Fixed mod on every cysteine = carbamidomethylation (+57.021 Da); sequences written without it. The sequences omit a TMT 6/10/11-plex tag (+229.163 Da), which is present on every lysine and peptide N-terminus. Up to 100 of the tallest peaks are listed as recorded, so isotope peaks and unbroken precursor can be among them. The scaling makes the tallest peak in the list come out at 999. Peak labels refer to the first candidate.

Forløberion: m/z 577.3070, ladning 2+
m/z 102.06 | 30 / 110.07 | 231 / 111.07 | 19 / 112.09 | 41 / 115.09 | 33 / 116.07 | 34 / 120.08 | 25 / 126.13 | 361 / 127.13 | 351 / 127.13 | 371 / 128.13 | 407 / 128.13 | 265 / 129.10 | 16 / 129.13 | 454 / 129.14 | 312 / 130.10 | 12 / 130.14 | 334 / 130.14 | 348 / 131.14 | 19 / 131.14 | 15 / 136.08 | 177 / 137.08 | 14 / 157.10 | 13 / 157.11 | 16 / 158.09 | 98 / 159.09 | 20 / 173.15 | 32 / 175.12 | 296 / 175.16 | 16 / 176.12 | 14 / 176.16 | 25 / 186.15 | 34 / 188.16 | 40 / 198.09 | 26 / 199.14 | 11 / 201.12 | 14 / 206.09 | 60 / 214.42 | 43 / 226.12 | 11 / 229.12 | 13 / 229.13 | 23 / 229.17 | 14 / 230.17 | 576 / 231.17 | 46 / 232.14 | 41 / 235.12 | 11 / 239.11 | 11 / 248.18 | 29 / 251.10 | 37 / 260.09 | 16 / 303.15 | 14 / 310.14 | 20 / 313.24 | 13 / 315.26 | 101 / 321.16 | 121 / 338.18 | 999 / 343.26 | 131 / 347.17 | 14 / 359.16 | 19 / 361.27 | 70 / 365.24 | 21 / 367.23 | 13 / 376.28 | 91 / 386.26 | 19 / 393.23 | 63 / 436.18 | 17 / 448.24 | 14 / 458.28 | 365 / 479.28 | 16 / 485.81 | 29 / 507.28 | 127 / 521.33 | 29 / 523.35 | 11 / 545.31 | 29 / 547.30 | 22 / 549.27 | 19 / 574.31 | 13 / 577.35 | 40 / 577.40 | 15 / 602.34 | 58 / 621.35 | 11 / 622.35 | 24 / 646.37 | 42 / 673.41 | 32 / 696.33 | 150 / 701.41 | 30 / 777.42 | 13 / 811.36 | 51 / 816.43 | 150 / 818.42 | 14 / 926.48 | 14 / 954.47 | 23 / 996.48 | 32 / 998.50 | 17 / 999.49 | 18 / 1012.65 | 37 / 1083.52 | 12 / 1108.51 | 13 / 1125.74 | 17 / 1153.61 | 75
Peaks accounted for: imm R-17 at 112.09, reporter at 126.13, reporter at 127.13, reporter at 127.13, reporter at 128.13, reporter at 128.13, internal GV-28 at 129.10, reporter at 129.13, reporter at 129.14, reporter at 130.14, reporter at 130.14, reporter at 131.14, reporter at 131.14, imm Y at 136.08, imm Y M+1 at 137.08, internal GV at 157.10, y(1)-18 at 157.11, y(1)-17 at 158.09, y(1) at 175.12, y(1) M+1 at 176.12, tag ion at 230.17, tag ion M+1 at 231.17, internal N[+0.9840]SG at 260.09, a(1) at 315.26, y(2)-17 at 321.16, y(2) at 338.18, b(1) at 343.26, internal N[+0.9840]SGV at 359.16, y(3)-17 at 436.18, b(2) at 458.28, b(3) at 545.31, b(4) at 602.34, a(5) at 673.41, y(6) at 696.33, b(5) at 701.41, y(7) at 811.36, b(6) at 816.43, parent at 1153.61
Potential peptides:
#1 LN[+0.9840]SGVDYR, probability 0.99
Modifications: deamidation on N2 | Mass error: +1.4 ppm | Intensity explained: 79% | Backbone bonds with an ion: 7 of 7 | Organism: Homo sapiens | Measured neutral mass: 1152.599 Da | Order taken from the database: none

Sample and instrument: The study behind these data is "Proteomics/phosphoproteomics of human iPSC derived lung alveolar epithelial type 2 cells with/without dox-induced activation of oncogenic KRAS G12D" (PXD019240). organism=Homo sapiens. Experimental condition: strain: iPSC line with NKX2-1 GFP and SFTPC tdTomato reporters; material: iPSC-derived alveolar epithelial type 2 cells; genotype: doxycycline-inducible KRAS G12D in AAVS1; extract: whole proteome; tmt mix: doxycycline vs vehicle. Protease used: trypsin. Recorded on Q Exactive HF-X. Processing: isotope clusters collapsed and converted to charge 1; other peaks left as measured.